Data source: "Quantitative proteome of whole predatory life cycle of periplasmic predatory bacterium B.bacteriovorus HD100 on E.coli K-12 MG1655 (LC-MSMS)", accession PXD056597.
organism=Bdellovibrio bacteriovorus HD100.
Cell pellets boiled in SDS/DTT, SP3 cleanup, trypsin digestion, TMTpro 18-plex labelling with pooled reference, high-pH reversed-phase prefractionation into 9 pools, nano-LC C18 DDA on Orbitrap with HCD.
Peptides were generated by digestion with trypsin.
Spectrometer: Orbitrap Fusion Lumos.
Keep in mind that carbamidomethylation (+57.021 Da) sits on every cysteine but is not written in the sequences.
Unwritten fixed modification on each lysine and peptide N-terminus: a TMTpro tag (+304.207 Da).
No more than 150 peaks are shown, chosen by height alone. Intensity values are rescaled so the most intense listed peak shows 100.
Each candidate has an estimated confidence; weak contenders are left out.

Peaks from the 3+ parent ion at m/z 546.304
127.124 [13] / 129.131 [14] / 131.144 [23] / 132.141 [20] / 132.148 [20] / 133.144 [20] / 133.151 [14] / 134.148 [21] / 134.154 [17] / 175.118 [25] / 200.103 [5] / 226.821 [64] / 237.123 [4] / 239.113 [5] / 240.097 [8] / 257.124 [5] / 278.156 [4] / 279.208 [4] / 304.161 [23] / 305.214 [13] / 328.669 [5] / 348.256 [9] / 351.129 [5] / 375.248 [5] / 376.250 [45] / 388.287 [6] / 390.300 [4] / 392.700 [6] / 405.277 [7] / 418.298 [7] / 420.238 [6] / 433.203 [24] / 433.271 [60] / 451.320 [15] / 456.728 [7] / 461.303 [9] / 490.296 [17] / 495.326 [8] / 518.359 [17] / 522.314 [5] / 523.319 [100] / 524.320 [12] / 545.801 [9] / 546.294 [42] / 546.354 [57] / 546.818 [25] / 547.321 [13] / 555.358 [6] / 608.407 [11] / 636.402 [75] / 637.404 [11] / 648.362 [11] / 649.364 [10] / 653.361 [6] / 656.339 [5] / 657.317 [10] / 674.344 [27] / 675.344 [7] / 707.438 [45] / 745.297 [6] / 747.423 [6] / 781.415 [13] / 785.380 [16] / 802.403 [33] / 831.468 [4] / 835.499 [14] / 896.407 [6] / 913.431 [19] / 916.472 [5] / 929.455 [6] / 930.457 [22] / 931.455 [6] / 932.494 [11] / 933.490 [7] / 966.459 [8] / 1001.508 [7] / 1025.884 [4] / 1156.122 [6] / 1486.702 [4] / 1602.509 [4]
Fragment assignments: 127.124 is reporter ion, 129.131 is reporter ion, 131.144 is reporter ion, 132.141 is reporter ion, 132.148 is reporter ion, 133.144 is reporter ion, 133.151 is reporter ion, 134.148 is reporter ion, 134.154 is reporter ion, 175.118 is y1, 200.103 is int(AQ), 257.124 is int(QQ), 304.161 is y2, 305.214 is intact tag, 328.669 is y5-H2O(2+), 348.256 is a1, 376.250 is b1, 392.700 is y6-H2O(2+), 433.203 is y3, 456.728 is y7-H2O(2+), 495.326 is a2, 523.319 is b2, 524.320 is b2 iso1, 608.407 is a3, 636.402 is b3, 637.404 is b3 iso1, 656.339 is y5-H2O, 657.317 is y5-NH3, 674.344 is y5, 675.344 is y5 iso1, 707.438 is b4, 785.380 is y6-NH3, 802.403 is y6, 835.499 is b5, 913.431 is y7-NH3, 930.457 is y7, 931.455 is y7 iso1
Best match: AFLAQQQLEER
Confidence: very strong, 99%
Formula: C66[13C]7H118N18[15N]2O22
Calculated monoisotopic mass: 1635.8905 Da
Explained intensity: 59%
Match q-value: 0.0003
Protein: Uncharacterized protein (Bd1543, Q6MMT0)
Protein positions: 220-230
Taxon: Bdellovibrio bacteriovorus